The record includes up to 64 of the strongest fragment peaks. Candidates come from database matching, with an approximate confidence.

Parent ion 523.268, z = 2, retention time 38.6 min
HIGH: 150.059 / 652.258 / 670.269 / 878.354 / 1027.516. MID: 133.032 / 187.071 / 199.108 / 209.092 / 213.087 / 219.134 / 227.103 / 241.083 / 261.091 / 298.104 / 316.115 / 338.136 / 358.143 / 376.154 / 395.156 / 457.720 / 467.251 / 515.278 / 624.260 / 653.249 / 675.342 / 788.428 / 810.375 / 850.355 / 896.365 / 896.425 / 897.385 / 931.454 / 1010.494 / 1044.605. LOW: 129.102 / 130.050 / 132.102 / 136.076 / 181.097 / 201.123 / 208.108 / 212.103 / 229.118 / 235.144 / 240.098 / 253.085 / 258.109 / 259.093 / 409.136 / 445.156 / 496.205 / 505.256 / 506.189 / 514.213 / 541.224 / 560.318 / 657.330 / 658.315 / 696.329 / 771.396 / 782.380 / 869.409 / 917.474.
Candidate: QELDRANSL [99%]
Modified residues: none; Chemical formula: C42H72N14O17; Monoisotopic mass: 1044.5200 Da; Backbone bonds with an ion: 6 of 8; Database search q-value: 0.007; Precursor neutral mass: 1044.521 Da; Order not fixed by the main ion series: R5-N7
Identified fragments: {"132.102": "y1", "219.134": "y2", "560.318": "y5", "675.342": "y6", "788.428": "y7", "917.474": "y8", "258.109": "b2", "457.720": "b8^2", "201.123": "y2-H2O", "657.330": "y6-H2O", "658.315": "y6-NH3", "771.396": "y7-NH3", "240.098": "b2-H2O", "241.083": "b2-NH3", "696.329": "b6-NH3", "810.375": "b7-NH3", "896.425": "b8-H2O"}

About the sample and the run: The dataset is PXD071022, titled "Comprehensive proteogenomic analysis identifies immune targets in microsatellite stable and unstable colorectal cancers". The sample was sourced from Homo sapiens. Sample details: material: primary tumor tissue (large intestine); clinical group: colorectal adenocarcinoma; extract: HLA class I peptides (W6/32 immunoprecipitation). Protease: none. The spectra were recorded on Orbitrap Ascend.